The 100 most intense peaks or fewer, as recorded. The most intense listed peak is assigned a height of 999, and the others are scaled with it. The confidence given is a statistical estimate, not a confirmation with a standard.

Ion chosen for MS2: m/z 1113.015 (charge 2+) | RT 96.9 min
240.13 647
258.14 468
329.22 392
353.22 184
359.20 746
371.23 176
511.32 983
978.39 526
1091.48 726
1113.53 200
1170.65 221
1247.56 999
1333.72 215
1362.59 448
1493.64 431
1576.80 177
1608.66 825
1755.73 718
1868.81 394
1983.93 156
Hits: {"VSAVLFDMDGVLC[+57.0215]NSEEPSR": "confident"}
Modified residues: carbamidomethylation on C13
Molecular formula: C93H149N25O34S2
Calculated monoisotopic mass: 2224.0140 Da
Intensity explained: 74%
Residues whose order the peaks leave open: V1-A3, G10-V11, C13-E17, P18-R20
Peak assignments: b3-H2O at 240.13 | b3 at 258.14 | y3 at 359.20 | internal-SAVL at 371.23 | y8 at 978.39 | y9 at 1091.48 | y11 at 1247.56 | y12 at 1362.59 | y13 at 1493.64 | y14 at 1608.66 | y15 at 1755.73 | y16 at 1868.81

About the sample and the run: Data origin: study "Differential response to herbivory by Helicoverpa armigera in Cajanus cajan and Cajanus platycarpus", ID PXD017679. The sample under study is from Cajanus cajan. The peptides result from digestion with trypsin. Instrument used: Q Exactive HF.